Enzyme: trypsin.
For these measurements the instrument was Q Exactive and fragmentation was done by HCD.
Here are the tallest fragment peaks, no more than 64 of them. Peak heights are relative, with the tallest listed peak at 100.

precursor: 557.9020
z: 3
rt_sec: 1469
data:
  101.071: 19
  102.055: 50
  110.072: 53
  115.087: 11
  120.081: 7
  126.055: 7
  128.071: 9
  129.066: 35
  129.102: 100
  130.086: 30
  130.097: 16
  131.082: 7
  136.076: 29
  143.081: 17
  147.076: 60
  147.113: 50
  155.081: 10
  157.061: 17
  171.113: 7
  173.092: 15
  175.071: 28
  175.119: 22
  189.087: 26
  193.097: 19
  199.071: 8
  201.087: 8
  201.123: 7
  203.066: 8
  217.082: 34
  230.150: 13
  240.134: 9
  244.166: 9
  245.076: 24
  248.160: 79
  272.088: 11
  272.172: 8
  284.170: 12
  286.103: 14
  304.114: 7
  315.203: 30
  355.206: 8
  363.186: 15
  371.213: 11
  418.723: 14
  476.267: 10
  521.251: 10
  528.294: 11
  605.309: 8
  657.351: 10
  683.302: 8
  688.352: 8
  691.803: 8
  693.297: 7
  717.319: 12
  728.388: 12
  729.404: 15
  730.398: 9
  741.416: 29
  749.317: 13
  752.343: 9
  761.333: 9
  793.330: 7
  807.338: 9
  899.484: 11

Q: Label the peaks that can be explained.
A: imm E 102.06, y1-H2O+ 129.10, y1-NH3+ 130.09, a2+ 147.08, y1+ 147.11, b2-H2O+ 157.06, y3-H2O++ 173.09, b2+ 175.07, y2-H2O+ 230.15, y2+ 248.16, b3-H2O+ 272.09, y3+ 363.19, y4+ 476.27, y5+ 605.31, y6-CH4SO+ 688.35, y11++ 691.80, y12-CH4SO++ 717.32, y12++ 749.32, y6+ 752.34

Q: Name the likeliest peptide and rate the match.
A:
1) SSDEDEEKM(ox)ELDTK (very strong)

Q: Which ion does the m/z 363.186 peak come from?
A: m/z 363.186 is labelled y3+, which refers to the last 3 residues (DTK), charge 1+.